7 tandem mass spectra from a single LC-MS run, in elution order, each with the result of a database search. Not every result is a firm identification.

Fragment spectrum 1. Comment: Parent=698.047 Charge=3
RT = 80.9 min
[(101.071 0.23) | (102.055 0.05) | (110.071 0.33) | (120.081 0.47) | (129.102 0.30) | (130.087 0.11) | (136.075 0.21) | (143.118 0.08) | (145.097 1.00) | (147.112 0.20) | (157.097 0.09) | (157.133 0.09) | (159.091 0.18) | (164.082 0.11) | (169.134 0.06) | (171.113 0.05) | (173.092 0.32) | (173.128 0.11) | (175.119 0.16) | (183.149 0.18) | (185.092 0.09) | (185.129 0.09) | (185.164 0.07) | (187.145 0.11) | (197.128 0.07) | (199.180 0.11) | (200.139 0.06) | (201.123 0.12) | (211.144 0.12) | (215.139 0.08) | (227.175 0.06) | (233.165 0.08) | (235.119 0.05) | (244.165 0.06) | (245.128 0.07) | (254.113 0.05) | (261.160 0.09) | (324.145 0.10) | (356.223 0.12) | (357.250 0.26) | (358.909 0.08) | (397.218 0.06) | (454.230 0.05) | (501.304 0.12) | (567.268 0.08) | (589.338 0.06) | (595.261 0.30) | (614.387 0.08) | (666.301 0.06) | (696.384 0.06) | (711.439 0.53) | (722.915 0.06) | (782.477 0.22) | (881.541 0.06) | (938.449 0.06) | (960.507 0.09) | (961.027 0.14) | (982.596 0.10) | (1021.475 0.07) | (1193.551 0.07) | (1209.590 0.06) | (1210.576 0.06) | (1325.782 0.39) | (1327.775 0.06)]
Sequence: TAN[Deamidated]GVWHPFVTVAPLGSPLK [90%]
Calculated monoisotopic mass: 2091.1153 Da; Organism: Homo sapiens; Neutral mass: 2091.119 Da
Matched peaks:
[(101.071 0.23) (?) | (102.055 0.05) (?) | (110.071 0.33) (imm. H) | (120.081 0.47) (imm. F) | (129.102 0.30) (y1-H2O) | (130.087 0.11) (y1-NH3) | (136.075 0.21) (?) | (143.118 0.08) (internal VA-CO) | (145.097 1.00) (a2) | (147.112 0.20) (y1) | (157.097 0.09) (internal GV) | (157.133 0.09) (?) | (159.091 0.18) (imm. W) | (164.082 0.11) (?) | (169.134 0.06) (?) | (171.113 0.05) (internal VA) | (173.092 0.32) (b2) | (173.128 0.11) (internal VT-CO) | (175.119 0.16) (?) | (183.149 0.18) (internal PL-CO) | (185.092 0.09) (internal SP) | (185.129 0.09) (?) | (185.164 0.07) (?) | (187.145 0.11) (?) | (197.128 0.07) (?) | (199.180 0.11) (?) | (200.139 0.06) (?) | (201.123 0.12) (internal VT) | (211.144 0.12) (internal PL) | (215.139 0.08) (?) | (227.175 0.06) (?) | (233.165 0.08) (?) | (235.119 0.05) (internal HP) | (244.165 0.06) (?) | (245.128 0.07) (internal PF) | (254.113 0.05) (?) | (261.160 0.09) (?) | (324.145 0.10) (internal WH) | (356.223 0.12) (y7^2+) | (357.250 0.26) (y3) | (358.909 0.08) (?) | (397.218 0.06) (?) | (454.230 0.05) (?) | (501.304 0.12) (y5) | (567.268 0.08) (?) | (589.338 0.06) (?) | (595.261 0.30) (?) | (614.387 0.08) (y6) | (666.301 0.06) (?) | (696.384 0.06) (?) | (711.439 0.53) (y7) | (722.915 0.06) (y14-H2O^2+) | (782.477 0.22) (y8) | (881.541 0.06) (y9) | (938.449 0.06) (?) | (960.507 0.09) (?) | (961.027 0.14) (?) | (982.596 0.10) (y10) | (1021.475 0.07) (?) | (1193.551 0.07) (?) | (1209.590 0.06) (?) | (1210.576 0.06) (?) | (1325.782 0.39) (y13) | (1327.775 0.06) (?)]

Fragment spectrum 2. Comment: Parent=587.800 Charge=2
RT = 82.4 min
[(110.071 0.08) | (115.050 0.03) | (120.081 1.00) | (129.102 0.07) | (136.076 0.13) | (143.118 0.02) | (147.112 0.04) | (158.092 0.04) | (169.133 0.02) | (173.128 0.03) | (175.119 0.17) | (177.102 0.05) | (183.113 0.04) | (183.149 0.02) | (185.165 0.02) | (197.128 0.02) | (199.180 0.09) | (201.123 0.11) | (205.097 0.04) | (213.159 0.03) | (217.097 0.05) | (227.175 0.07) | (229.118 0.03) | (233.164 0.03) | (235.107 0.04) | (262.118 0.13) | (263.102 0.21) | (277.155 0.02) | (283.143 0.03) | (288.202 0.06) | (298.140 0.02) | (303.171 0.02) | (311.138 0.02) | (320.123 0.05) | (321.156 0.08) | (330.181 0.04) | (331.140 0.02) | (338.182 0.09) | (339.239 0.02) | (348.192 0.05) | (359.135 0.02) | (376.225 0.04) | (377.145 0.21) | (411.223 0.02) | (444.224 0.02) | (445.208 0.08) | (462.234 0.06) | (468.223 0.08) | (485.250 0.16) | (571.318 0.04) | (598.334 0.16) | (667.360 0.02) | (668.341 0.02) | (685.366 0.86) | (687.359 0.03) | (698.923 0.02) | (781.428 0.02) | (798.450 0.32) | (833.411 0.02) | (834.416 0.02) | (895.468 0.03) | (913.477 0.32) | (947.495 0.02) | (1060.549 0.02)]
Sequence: GGFDISLFYR [99%]
Calculated monoisotopic mass: 1173.5819 Da; Organism: Homo sapiens; Neutral mass: 1173.585 Da
Matched peaks:
[(110.071 0.08) (?) | (115.050 0.03) (b2) | (120.081 1.00) (imm. F) | (129.102 0.07) (?) | (136.076 0.13) (imm. Y) | (143.118 0.02) (?) | (147.112 0.04) (?) | (158.092 0.04) (y1-NH3) | (169.133 0.02) (?) | (173.128 0.03) (internal IS-CO) | (175.119 0.17) (y1) | (177.102 0.05) (internal GF-CO) | (183.113 0.04) (internal IS-H2O) | (183.149 0.02) (?) | (185.165 0.02) (?) | (197.128 0.02) (?) | (199.180 0.09) (?) | (201.123 0.11) (internal IS) | (205.097 0.04) (internal GF) | (213.159 0.03) (?) | (217.097 0.05) (?) | (227.175 0.07) (?) | (229.118 0.03) (internal DI) | (233.164 0.03) (?) | (235.107 0.04) (internal FD-CO) | (262.118 0.13) (b3) | (263.102 0.21) (internal FD) | (277.155 0.02) (?) | (283.143 0.03) (internal FY-CO) | (288.202 0.06) (?) | (298.140 0.02) (?) | (303.171 0.02) (?) | (311.138 0.02) (internal FY) | (320.123 0.05) (internal GFD) | (321.156 0.08) (y2-NH3) | (330.181 0.04) (internal SLF-H2O) | (331.140 0.02) (?) | (338.182 0.09) (y2) | (339.239 0.02) (?) | (348.192 0.05) (internal SLF) | (359.135 0.02) (b4-H2O) | (376.225 0.04) (?) | (377.145 0.21) (b4) | (411.223 0.02) (?) | (444.224 0.02) (?) | (445.208 0.08) (?) | (462.234 0.06) (?) | (468.223 0.08) (y3-NH3) | (485.250 0.16) (y3) | (571.318 0.04) (?) | (598.334 0.16) (y4) | (667.360 0.02) (y5-H2O) | (668.341 0.02) (y5-NH3) | (685.366 0.86) (y5) | (687.359 0.03) (?) | (698.923 0.02) (?) | (781.428 0.02) (y6-NH3) | (798.450 0.32) (y6) | (833.411 0.02) (?) | (834.416 0.02) (?) | (895.468 0.03) (y7-H2O) | (913.477 0.32) (y7) | (947.495 0.02) (?) | (1060.549 0.02) (y8)]

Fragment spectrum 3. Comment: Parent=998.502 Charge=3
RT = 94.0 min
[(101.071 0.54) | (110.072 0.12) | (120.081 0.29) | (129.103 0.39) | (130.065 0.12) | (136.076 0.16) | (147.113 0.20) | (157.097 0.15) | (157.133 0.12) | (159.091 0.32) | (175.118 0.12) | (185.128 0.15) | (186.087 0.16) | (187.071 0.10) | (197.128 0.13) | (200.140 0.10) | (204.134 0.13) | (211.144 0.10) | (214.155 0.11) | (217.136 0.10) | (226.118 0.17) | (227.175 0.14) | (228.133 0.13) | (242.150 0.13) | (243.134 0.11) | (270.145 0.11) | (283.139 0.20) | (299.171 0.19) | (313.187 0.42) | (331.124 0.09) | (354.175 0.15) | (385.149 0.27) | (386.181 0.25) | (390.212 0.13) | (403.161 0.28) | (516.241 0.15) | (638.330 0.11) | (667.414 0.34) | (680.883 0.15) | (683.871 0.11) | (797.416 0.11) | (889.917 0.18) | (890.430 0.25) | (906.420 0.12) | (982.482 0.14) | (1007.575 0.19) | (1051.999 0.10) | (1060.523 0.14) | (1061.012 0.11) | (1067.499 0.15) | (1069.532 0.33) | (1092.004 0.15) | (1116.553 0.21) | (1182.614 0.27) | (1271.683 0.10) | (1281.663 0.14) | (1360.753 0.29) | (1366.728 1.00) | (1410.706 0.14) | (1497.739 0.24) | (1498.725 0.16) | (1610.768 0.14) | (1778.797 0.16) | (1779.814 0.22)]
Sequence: LAQIEGVVPFGANNAFTM[Oxidation]PLHMTFWGK with an M+1 precursor [90%]
Calculated monoisotopic mass: 2991.4775 Da; Organism: Homo sapiens; Neutral mass: 2992.484 Da (M+1 peak)
Matched peaks:
[(101.071 0.54) (imm. Q) | (110.072 0.12) (imm. H) | (120.081 0.29) (imm. F) | (129.103 0.39) (y1-H2O) | (130.065 0.12) (?) | (136.076 0.16) (?) | (147.113 0.20) (y1) | (157.097 0.15) (?) | (157.133 0.12) (a2) | (159.091 0.32) (imm. W) | (175.118 0.12) (?) | (185.128 0.15) (b2) | (186.087 0.16) (?) | (187.071 0.10) (?) | (197.128 0.13) (?) | (200.140 0.10) (?) | (204.134 0.13) (y2) | (211.144 0.10) (?) | (214.155 0.11) (?) | (217.136 0.10) (?) | (226.118 0.17) (?) | (227.175 0.14) (?) | (228.133 0.13) (?) | (242.150 0.13) (?) | (243.134 0.11) (?) | (270.145 0.11) (?) | (283.139 0.20) (?) | (299.171 0.19) (?) | (313.187 0.42) (b3) | (331.124 0.09) (?) | (354.175 0.15) (?) | (385.149 0.27) (?) | (386.181 0.25) (?) | (390.212 0.13) (y3) | (403.161 0.28) (?) | (516.241 0.15) (?) | (638.330 0.11) (y5) | (667.414 0.34) (?) | (680.883 0.15) (?) | (683.871 0.11) (?) | (797.416 0.11) (?) | (889.917 0.18) (?) | (890.430 0.25) (?) | (906.420 0.12) (y7) | (982.482 0.14) (?) | (1007.575 0.19) (?) | (1051.999 0.10) (?) | (1060.523 0.14) (?) | (1061.012 0.11) (?) | (1067.499 0.15) (?) | (1069.532 0.33) (?) | (1092.004 0.15) (y19^2+) | (1116.553 0.21) (y9) | (1182.614 0.27) (?) | (1271.683 0.10) (?) | (1281.663 0.14) (?) | (1360.753 0.29) (?) | (1366.728 1.00) (?) | (1410.706 0.14) (?) | (1497.739 0.24) (?) | (1498.725 0.16) (?) | (1610.768 0.14) (?) | (1778.797 0.16) (?) | (1779.814 0.22) (?)]

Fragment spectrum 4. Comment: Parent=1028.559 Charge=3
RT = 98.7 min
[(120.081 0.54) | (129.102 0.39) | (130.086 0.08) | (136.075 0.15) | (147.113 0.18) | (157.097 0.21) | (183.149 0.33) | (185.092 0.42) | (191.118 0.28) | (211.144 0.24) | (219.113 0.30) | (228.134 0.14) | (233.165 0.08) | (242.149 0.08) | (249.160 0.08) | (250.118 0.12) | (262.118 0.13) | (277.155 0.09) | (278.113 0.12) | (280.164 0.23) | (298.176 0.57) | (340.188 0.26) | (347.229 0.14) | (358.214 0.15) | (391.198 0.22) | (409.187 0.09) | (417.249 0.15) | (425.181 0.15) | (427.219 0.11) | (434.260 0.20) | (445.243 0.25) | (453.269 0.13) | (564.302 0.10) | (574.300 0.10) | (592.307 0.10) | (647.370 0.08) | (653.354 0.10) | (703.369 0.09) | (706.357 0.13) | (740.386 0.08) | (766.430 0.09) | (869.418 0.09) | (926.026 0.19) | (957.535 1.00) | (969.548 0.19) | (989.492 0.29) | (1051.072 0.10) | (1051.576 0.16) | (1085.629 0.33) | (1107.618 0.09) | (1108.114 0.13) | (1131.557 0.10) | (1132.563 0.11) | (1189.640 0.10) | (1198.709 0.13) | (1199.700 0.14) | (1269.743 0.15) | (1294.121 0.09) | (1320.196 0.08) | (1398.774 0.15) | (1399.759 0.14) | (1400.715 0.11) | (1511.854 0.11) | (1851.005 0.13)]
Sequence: SPIFFNYLYSPLEIEALKPNVNVSSLK with an M+1 precursor [99%]
Calculated monoisotopic mass: 3081.6427 Da; Organism: Homo sapiens; Neutral mass: 3082.655 Da (M+1 peak)
Matched peaks:
[(120.081 0.54) (imm. F) | (129.102 0.39) (y1-H2O) | (130.086 0.08) (y1-NH3) | (136.075 0.15) (imm. Y) | (147.113 0.18) (y1) | (157.097 0.21) (a2) | (183.149 0.33) (internal PI-CO) | (185.092 0.42) (b2) | (191.118 0.28) (?) | (211.144 0.24) (internal PI) | (219.113 0.30) (?) | (228.134 0.14) (?) | (233.165 0.08) (?) | (242.149 0.08) (?) | (249.160 0.08) (internal YL-CO) | (250.118 0.12) (internal NY-CO) | (262.118 0.13) (internal FN) | (277.155 0.09) (internal YL) | (278.113 0.12) (internal NY) | (280.164 0.23) (b3-H2O) | (298.176 0.57) (b3) | (340.188 0.26) (internal PLE) | (347.229 0.14) (y3) | (358.214 0.15) (internal PIF) | (391.198 0.22) (internal NYL) | (409.187 0.09) (internal FFN) | (417.249 0.15) (a4) | (425.181 0.15) (internal FNY) | (427.219 0.11) (internal SPLE) | (434.260 0.20) (y4) | (445.243 0.25) (b4) | (453.269 0.13) (internal PLEI) | (564.302 0.10) (?) | (574.300 0.10) (b5-H2O) | (592.307 0.10) (b5) | (647.370 0.08) (y6) | (653.354 0.10) (internal PLEIEA) | (703.369 0.09) (?) | (706.357 0.13) (b6) | (740.386 0.08) (?) | (766.430 0.09) (?) | (869.418 0.09) (b7) | (926.026 0.19) (y17^2+) | (957.535 1.00) (y9) | (969.548 0.19) (y18^2+) | (989.492 0.29) (?) | (1051.072 0.10) (y19^2+) | (1051.576 0.16) (y19^2+ 13C) | (1085.629 0.33) (y10) | (1107.618 0.09) (y20^2+) | (1108.114 0.13) (y20^2+ 13C) | (1131.557 0.10) (?) | (1132.563 0.11) (?) | (1189.640 0.10) (?) | (1198.709 0.13) (y11) | (1199.700 0.14) (?) | (1269.743 0.15) (y12) | (1294.121 0.09) (?) | (1320.196 0.08) (?) | (1398.774 0.15) (?) | (1399.759 0.14) (?) | (1400.715 0.11) (?) | (1511.854 0.11) (?) | (1851.005 0.13) (?)]

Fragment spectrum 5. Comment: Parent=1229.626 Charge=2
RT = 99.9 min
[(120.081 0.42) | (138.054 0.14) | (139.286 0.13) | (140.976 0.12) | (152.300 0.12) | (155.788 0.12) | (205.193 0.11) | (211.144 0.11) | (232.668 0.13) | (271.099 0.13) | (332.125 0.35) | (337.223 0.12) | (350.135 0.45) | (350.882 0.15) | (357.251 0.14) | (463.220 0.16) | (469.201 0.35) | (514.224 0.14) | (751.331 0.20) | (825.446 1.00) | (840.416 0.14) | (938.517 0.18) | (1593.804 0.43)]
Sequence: DSFISNSLPTFFYIPQQDPLK with an M+1 precursor [90%]
Calculated monoisotopic mass: 2456.2264 Da; Organism: Homo sapiens; Neutral mass: 2457.237 Da (M+1 peak)
Matched peaks:
[(120.081 0.42) (imm. F) | (138.054 0.14) (?) | (139.286 0.13) (?) | (140.976 0.12) (?) | (152.300 0.12) (?) | (155.788 0.12) (?) | (205.193 0.11) (?) | (211.144 0.11) (internal LP) | (232.668 0.13) (?) | (271.099 0.13) (?) | (332.125 0.35) (b3-H2O) | (337.223 0.12) (?) | (350.135 0.45) (b3) | (350.882 0.15) (?) | (357.251 0.14) (y3) | (463.220 0.16) (b4) | (469.201 0.35) (internal PQQD) | (514.224 0.14) (?) | (751.331 0.20) (b7) | (825.446 1.00) (y7) | (840.416 0.14) (?) | (938.517 0.18) (y8) | (1593.804 0.43) (?)]

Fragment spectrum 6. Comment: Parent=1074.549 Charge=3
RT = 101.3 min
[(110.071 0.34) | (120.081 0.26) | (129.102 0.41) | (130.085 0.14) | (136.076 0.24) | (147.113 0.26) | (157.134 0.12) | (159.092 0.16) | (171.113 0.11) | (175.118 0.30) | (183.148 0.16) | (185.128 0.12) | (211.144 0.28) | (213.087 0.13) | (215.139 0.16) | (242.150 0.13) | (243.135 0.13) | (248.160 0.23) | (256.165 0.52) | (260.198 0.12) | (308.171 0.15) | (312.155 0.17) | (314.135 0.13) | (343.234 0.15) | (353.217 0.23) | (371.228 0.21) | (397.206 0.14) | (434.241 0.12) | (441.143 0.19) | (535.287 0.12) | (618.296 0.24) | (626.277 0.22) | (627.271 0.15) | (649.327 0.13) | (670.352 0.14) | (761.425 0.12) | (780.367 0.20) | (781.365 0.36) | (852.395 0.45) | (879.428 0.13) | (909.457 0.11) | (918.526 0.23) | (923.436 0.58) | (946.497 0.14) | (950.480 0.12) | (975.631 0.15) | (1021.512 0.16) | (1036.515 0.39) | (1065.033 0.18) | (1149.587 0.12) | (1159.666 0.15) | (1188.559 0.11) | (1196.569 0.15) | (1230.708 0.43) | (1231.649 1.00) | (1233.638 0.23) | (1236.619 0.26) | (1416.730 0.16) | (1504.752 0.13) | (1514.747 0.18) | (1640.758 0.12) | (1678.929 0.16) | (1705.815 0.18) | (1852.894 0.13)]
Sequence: AALAGGTTM[Oxidation]ILDHVFPDTGVSLLAAYEQWR with an M+2 precursor [90%]
Calculated monoisotopic mass: 3218.6070 Da; Organism: Homo sapiens; Neutral mass: 3220.625 Da (M+2 peak)
Matched peaks:
[(110.071 0.34) (imm. H) | (120.081 0.26) (imm. F) | (129.102 0.41) (?) | (130.085 0.14) (?) | (136.076 0.24) (imm. Y) | (147.113 0.26) (?) | (157.134 0.12) (?) | (159.092 0.16) (imm. W) | (171.113 0.11) (?) | (175.118 0.30) (y1) | (183.148 0.16) (?) | (185.128 0.12) (?) | (211.144 0.28) (?) | (213.087 0.13) (?) | (215.139 0.16) (?) | (242.150 0.13) (internal LAG) | (243.135 0.13) (?) | (248.160 0.23) (?) | (256.165 0.52) (b3) | (260.198 0.12) (?) | (308.171 0.15) (?) | (312.155 0.17) (?) | (314.135 0.13) (internal PDT) | (343.234 0.15) (?) | (353.217 0.23) (?) | (371.228 0.21) (?) | (397.206 0.14) (?) | (434.241 0.12) (?) | (441.143 0.19) (?) | (535.287 0.12) (?) | (618.296 0.24) (y4) | (626.277 0.22) (?) | (627.271 0.15) (?) | (649.327 0.13) (?) | (670.352 0.14) (?) | (761.425 0.12) (?) | (780.367 0.20) (?) | (781.365 0.36) (y5) | (852.395 0.45) (y6) | (879.428 0.13) (?) | (909.457 0.11) (?) | (918.526 0.23) (?) | (923.436 0.58) (y7) | (946.497 0.14) (?) | (950.480 0.12) (?) | (975.631 0.15) (?) | (1021.512 0.16) (?) | (1036.515 0.39) (y8) | (1065.033 0.18) (?) | (1149.587 0.12) (y9) | (1159.666 0.15) (?) | (1188.559 0.11) (?) | (1196.569 0.15) (?) | (1230.708 0.43) (?) | (1231.649 1.00) (?) | (1233.638 0.23) (?) | (1236.619 0.26) (y10) | (1416.730 0.16) (?) | (1504.752 0.13) (?) | (1514.747 0.18) (b15) | (1640.758 0.12) (?) | (1678.929 0.16) (?) | (1705.815 0.18) (y15) | (1852.894 0.13) (y16)]

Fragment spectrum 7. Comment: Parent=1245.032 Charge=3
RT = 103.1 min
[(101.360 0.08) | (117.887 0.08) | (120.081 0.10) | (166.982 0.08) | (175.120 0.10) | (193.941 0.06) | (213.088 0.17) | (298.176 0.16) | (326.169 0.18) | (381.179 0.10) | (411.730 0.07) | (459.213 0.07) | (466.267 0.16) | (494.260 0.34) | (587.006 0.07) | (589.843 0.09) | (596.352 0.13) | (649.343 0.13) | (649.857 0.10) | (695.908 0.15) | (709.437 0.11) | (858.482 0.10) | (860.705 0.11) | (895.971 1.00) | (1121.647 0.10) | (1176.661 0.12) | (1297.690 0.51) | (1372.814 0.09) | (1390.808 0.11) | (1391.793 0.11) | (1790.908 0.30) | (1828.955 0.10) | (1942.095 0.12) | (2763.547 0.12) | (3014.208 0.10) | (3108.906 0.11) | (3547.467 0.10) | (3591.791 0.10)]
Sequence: VLFHVLPLEAGLTPDILIPPEGIPGSAQQVIQVDR with an M+1 precursor [60%]
Neutral mass: 3732.074 Da (M+1 peak)
Matched peaks:
[(101.360 0.08) (?) | (117.887 0.08) (?) | (120.081 0.10) (imm. F) | (166.982 0.08) (?) | (175.120 0.10) (y1) | (193.941 0.06) (?) | (213.088 0.17) (internal PD) | (298.176 0.16) (?) | (326.169 0.18) (internal PDI) | (381.179 0.10) (?) | (411.730 0.07) (?) | (459.213 0.07) (?) | (466.267 0.16) (?) | (494.260 0.34) (internal PPEGI) | (587.006 0.07) (?) | (589.843 0.09) (?) | (596.352 0.13) (b5) | (649.343 0.13) (y12^2+) | (649.857 0.10) (?) | (695.908 0.15) (b13^2+) | (709.437 0.11) (b6) | (858.482 0.10) (b16^2+) | (860.705 0.11) (?) | (895.971 1.00) (y17^2+) | (1121.647 0.10) (?) | (1176.661 0.12) (b11) | (1297.690 0.51) (y12) | (1372.814 0.09) (b13-H2O) | (1390.808 0.11) (b13) | (1391.793 0.11) (?) | (1790.908 0.30) (y17) | (1828.955 0.10) (?) | (1942.095 0.12) (?) | (2763.547 0.12) (?) | (3014.208 0.10) (?) | (3108.906 0.11) (?) | (3547.467 0.10) (?) | (3591.791 0.10) (?)]

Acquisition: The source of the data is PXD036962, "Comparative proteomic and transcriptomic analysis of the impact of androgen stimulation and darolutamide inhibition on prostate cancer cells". The biological source of the sample is Homo sapiens. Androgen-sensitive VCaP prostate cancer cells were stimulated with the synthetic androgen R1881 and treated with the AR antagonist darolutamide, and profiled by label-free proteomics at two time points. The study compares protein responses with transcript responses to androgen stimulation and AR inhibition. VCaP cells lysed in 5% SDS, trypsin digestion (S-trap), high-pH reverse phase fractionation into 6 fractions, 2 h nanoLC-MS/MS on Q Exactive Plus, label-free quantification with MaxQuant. Sample details: strain: VCaP; material: prostate cancer cell line. Cleavage enzyme: trypsin. The mass spectrometer used was Q Exactive Plus, with HCD as the fragmentation method.